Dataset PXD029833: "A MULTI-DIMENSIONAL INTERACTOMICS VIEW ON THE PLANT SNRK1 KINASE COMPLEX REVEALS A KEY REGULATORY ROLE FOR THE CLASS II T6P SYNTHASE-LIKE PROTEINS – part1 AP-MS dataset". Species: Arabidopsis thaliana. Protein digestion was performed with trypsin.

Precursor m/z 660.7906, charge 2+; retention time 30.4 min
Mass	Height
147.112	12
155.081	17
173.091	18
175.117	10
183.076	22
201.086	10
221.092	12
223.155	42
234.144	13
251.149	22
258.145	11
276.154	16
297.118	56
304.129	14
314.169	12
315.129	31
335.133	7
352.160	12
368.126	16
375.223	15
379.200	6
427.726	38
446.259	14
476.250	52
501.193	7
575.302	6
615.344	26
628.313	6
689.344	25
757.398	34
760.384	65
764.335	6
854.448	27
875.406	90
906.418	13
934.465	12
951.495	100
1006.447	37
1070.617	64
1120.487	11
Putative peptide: EANMDANEAVEK 99%
Calculated mass: 1319.5663 Da
Mass error: +0.2 ppm
Matched intensity: 44%
Cleavages seen: 10 of 11
Residues the ladder does not order: E1-A2
Peak annotations: 147.11 y1, 173.09 a2, 183.08 b2-18, 201.09 b2, 258.15 y2-18, 276.15 y2, 297.12 b3-18, 315.13 b3, 375.22 y3, 446.26 y4, 575.30 y5, 689.34 y6, 760.38 y7, 875.41 y8, 1006.45 y9, 1120.49 y10